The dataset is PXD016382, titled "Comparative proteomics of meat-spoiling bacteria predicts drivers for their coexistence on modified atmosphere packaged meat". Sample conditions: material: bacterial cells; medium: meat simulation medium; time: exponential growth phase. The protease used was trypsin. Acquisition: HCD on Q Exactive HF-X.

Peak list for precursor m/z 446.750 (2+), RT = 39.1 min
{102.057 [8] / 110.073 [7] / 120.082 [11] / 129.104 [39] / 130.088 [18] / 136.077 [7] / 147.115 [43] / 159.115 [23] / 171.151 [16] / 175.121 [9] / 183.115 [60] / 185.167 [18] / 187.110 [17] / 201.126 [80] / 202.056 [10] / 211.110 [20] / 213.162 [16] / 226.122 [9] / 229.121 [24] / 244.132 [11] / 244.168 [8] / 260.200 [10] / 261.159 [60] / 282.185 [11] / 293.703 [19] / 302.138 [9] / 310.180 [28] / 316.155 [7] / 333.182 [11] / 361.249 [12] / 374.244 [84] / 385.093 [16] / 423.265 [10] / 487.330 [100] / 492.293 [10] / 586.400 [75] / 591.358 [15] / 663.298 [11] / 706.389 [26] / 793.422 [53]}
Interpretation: VSDVMTLK
P(correct): 99%
Explained intensity: 27%
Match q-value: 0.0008
Source protein: Integrase/recombinase plasmid associated, putative (C122C_0165, A0ABP2B524)
Species: Leuconostoc gasicomitatum
Assignments:
{102.057 [8] ? / 110.073 [7] ? / 120.082 [11] ? / 129.104 [39] y(1)-18 / 130.088 [18] y(1)-17 / 136.077 [7] ? / 147.115 [43] y(1) / 159.115 [23] a(2) / 171.151 [16] ? / 175.121 [9] ? / 183.115 [60] ? / 185.167 [18] ? / 187.110 [17] b(2) / 201.126 [80] ? / 202.056 [10] ? / 211.110 [20] ? / 213.162 [16] ? / 226.122 [9] ? / 229.121 [24] ? / 244.132 [11] ? / 244.168 [8] ? / 260.200 [10] y(2) / 261.159 [60] ? / 282.185 [11] ? / 293.703 [19] ? / 302.138 [9] b(3) / 310.180 [28] ? / 316.155 [7] ? / 333.182 [11] ? / 361.249 [12] y(3) / 374.244 [84] ? / 385.093 [16] ? / 423.265 [10] ? / 487.330 [100] ? / 492.293 [10] y(4) / 586.400 [75] ? / 591.358 [15] y(5) / 663.298 [11] ? / 706.389 [26] y(6) / 793.422 [53] y(7)}